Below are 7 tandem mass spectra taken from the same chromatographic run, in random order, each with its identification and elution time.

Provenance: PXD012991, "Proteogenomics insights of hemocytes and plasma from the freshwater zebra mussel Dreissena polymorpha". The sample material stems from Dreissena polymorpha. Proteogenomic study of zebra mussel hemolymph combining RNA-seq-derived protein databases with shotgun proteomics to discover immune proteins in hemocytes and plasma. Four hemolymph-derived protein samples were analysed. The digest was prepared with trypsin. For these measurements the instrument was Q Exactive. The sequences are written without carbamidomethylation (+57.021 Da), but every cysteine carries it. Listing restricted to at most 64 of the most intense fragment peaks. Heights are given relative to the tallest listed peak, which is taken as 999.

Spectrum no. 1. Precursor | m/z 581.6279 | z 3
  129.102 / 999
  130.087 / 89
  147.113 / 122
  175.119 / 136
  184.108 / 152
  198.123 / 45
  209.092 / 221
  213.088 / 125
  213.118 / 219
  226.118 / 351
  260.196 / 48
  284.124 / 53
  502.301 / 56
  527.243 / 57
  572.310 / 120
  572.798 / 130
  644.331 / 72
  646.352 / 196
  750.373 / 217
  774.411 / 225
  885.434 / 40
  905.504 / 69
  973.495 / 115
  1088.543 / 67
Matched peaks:
y1 +K	147.113
y2 +L	260.196
y6	502.301
y8 +GS	646.352
y10 +GA	774.411
y12 +AQ	973.495
y13 +D	1088.543
y15++ +AK	644.331
y17++ +PD	750.373
b5	527.243
y1-H2O	129.102
y1-NH3	130.087
y7-NH3	572.310
y11-NH3	885.434
b2-H2O	226.118
int PD	213.088
int PDA	284.124
Match: DKPDAKDAQGAGSGGGALK (prob. 99%)
tR = 16.6 min

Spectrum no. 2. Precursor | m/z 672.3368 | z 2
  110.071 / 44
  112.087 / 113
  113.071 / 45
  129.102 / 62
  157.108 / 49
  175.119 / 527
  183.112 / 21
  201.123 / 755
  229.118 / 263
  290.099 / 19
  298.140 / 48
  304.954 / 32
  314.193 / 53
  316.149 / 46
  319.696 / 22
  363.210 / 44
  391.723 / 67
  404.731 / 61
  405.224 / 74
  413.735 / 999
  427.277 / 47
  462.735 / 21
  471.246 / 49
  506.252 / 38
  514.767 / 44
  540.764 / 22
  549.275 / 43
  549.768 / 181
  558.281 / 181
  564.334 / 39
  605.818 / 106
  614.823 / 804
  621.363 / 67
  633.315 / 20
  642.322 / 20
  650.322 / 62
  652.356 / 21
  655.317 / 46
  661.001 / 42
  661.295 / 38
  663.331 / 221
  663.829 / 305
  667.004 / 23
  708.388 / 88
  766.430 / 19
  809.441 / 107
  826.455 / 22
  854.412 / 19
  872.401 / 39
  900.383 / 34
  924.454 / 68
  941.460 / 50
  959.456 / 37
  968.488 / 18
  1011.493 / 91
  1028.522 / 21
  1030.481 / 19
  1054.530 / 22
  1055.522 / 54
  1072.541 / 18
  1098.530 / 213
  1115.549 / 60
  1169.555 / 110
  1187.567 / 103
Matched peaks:
y1 +R	175.119
y6++	363.210
y7 +T	826.455
y7++	413.735
y8++ +D	471.246
y9 +S	1028.522
y9++	514.767
y10 +S	1115.549
y10++	558.281
y11++ +I	614.823
b2 +DI	229.118
b3 +S	316.149
b9	900.383
b11 +LR	1169.555
y1-H2O	157.108
y2-NH3	314.193
y3-NH3	427.277
y4-NH3	564.334
y5-NH3	621.363
y6-NH3	708.388
y7-NH3	809.441
y7-H2O++	404.731
y7-NH3++	405.224
y8-NH3	924.454
y8-NH3++	462.735
y9-NH3	1011.493
y9-NH3++	506.252
y10-NH3	1098.530
y10-H2O++	549.275
y10-NH3++	549.768
y11-H2O++	605.818
b3-H2O	298.140
a2	201.123
p-H2O++	663.331
p-NH3++	663.829
int SSD	290.099
H immonium	110.071
R-NH3 immonium	112.087
Match: DISSDTSGHLRR (prob. 99%)
tR = 20.9 min

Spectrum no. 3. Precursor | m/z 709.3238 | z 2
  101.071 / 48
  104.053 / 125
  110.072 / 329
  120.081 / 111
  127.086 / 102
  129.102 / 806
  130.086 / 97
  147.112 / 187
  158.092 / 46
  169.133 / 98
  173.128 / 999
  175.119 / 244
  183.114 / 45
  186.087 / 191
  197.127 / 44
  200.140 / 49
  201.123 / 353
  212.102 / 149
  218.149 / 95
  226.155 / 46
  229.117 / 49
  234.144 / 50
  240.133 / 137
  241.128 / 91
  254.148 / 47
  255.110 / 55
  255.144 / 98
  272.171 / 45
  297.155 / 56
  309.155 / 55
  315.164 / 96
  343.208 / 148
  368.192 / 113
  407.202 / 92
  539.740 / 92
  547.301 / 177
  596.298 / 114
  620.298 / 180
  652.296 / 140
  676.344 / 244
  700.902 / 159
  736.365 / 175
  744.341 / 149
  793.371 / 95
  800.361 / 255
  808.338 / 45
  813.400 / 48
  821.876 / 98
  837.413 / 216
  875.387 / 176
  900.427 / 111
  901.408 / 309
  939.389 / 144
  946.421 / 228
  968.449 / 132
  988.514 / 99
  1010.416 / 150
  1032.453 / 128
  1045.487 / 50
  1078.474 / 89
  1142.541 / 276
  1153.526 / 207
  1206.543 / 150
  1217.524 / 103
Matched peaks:
y1 +R	175.119
y2 +P	272.171
y3 +A	343.208
y7	808.338
y8 +M	939.389
y9 +A	1010.416
y11 +PV	1206.543
y12++ +P	652.296
b3 +GGP	212.102
b4 +P	309.155
y1-NH3	158.092
y2-NH3	255.144
y7-CH4SO	744.341
y8-CH4SO	875.387
y9-CH4SO	946.421
y10-CH4SO	1045.487
y11-CH4SO	1142.541
y12-CH4SO++	620.298
M immonium	104.053
Match: GGPPVAMAM(+15.99)CSAPR (prob. 95%)
tR = 37.0 min

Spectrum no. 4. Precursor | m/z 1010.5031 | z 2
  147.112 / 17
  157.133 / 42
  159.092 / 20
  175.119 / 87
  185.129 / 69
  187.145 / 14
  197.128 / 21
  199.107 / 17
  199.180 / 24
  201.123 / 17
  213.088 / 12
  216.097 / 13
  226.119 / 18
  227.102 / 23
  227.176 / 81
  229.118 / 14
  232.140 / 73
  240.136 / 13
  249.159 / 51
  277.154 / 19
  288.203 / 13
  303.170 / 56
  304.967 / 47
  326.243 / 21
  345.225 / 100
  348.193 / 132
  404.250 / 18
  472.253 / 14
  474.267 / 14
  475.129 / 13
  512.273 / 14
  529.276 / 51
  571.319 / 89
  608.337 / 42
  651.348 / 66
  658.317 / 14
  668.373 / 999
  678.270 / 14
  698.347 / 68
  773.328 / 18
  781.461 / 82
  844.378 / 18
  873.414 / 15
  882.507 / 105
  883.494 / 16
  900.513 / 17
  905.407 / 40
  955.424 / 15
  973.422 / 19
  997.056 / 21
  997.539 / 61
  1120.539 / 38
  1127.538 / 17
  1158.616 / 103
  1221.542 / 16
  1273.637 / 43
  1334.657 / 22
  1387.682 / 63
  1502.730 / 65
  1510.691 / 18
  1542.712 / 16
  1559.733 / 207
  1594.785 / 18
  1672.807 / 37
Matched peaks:
y1 +R	175.119
y2 +G	232.140
y3 +I	345.225
y4 +E	474.267
y5 +P	571.319
y6 +P	668.373
y7 +L	781.461
y8 +T	882.507
y10 +FE	1158.616
y11 +D	1273.637
y12 +N	1387.682
y14 +GD	1559.733
y15 +L	1672.807
b2 +AL	185.129
b3 +Y	348.193
y6-NH3	651.348
y14-NH3	1542.712
b8-H2O	844.378
b11-H2O	1221.542
a2	157.133
int PE-CO	199.107
int PE	227.102
int LY-CO	249.159
int LY	277.154
Match: ALYLGDNDFETLPPEIGR (prob. 99%)
tR = 78.5 min

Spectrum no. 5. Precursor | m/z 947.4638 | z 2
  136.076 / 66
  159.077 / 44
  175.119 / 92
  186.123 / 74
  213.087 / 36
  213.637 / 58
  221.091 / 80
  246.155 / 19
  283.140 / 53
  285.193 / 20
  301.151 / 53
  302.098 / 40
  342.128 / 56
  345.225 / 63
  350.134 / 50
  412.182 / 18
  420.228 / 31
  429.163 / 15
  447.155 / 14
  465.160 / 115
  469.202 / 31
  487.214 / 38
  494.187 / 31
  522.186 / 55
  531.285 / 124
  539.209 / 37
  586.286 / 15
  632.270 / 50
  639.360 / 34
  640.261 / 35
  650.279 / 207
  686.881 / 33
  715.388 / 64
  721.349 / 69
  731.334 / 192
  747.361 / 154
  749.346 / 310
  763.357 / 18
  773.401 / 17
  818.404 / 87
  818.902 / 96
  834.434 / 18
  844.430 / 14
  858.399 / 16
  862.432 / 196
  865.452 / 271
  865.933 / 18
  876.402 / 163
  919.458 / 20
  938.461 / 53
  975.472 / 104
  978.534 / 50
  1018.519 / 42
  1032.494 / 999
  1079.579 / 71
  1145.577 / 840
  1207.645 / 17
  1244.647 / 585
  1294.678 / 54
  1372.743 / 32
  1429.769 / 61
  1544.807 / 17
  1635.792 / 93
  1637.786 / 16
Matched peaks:
y1 +R	175.119
y2 +A	246.155
y3 +V	345.225
y5 +GE	531.285
y7 +SE	747.361
y8 +E	876.402
y9 +V	975.472
y10 +G	1032.494
y11 +I	1145.577
y12 +V	1244.647
y13 +K	1372.743
y13++	686.881
y14 +G	1429.769
y14++	715.388
y15 +D	1544.807
y17++ +GE	865.933
b2 +YG	221.091
b3 +E	350.134
b4 +D	465.160
b5 +G	522.186
b6 +K	650.279
b7 +V	749.346
b8 +I	862.432
b9 +G	919.458
b10 +V	1018.519
y8-H2O	858.399
b4-H2O	447.155
b6-H2O	632.270
b7-H2O	731.334
b8-H2O	844.430
a5	494.187
a7	721.349
a8	834.434
p-H2O++	938.461
int GK	186.123
int GKV	285.193
int DGK	301.151
int GED	302.098
Y immonium	136.076
Match: YGEDGKVIGVESEGEVAR (prob. 99%)
tR = 40.9 min

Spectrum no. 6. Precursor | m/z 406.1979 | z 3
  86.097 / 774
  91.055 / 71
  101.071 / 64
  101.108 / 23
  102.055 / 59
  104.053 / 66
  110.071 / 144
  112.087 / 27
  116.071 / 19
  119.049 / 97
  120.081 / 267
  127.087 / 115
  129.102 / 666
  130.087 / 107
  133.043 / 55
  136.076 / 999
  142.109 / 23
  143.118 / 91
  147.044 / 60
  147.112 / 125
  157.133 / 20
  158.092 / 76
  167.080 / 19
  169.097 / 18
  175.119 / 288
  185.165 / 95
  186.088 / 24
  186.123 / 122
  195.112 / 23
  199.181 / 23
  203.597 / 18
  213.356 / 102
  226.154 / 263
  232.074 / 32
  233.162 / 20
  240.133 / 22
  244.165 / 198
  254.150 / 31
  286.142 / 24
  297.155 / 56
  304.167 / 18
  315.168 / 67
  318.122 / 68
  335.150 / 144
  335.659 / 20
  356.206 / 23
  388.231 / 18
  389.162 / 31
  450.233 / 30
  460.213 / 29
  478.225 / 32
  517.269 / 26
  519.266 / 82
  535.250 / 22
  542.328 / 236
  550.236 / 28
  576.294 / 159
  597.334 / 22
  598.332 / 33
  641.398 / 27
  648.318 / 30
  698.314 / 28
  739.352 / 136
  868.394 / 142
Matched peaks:
y1 +R	175.119
y2 +C	335.150
y3++ +A	203.597
y4 +L	519.266
y5 +G	576.294
y6 +Y	739.352
y7 +E	868.394
b4	478.225
b6 +YG	698.314
y1-NH3	158.092
y2-NH3	318.122
y3-NH3	389.162
b4-H2O	460.213
a4	450.233
int GK	186.123
int AC	232.074
int GKE-H2O	297.155
int GKE	315.168
L/I immonium	86.097
K immonium	101.108
E immonium	102.055
R-NH3 immonium	112.087
C(cam) immonium	133.043
Y immonium	136.076
Match: YGKEYGLACR (prob. 99%)
tR = 26.1 min

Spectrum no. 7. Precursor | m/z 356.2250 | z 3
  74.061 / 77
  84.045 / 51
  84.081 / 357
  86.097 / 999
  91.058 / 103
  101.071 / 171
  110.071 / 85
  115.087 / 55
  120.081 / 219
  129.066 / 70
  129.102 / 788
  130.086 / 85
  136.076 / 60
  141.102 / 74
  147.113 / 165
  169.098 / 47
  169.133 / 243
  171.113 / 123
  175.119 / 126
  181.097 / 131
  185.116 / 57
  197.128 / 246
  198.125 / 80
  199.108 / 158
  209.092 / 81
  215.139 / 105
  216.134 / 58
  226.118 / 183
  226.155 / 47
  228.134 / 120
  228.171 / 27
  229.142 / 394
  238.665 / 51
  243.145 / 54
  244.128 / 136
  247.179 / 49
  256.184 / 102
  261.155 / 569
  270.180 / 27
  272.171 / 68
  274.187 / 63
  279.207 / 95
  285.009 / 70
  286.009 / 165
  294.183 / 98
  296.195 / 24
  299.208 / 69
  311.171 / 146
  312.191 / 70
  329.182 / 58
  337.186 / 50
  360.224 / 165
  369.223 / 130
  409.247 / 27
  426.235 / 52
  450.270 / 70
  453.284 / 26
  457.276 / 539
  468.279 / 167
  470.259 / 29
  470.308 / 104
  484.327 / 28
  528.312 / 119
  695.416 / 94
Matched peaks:
y1 +K	147.113
y1++	74.061
y2 +N	261.155
y3 +V	360.224
y4 +P	457.276
y4++	229.142
y5 +A	528.312
b2 +VK	228.171
b5++ +PTI	270.180
y1-H2O	129.102
y1-NH3	130.086
y2-H2O	243.145
y2-NH3	244.128
b4-NH3	409.247
int PTI-H2O	294.183
int PVN	311.171
int PTI	312.191
K-NH3 immonium	84.081
L/I immonium	86.097
Match: VKPTIAPVNK (prob. 99%)
tR = 22.0 min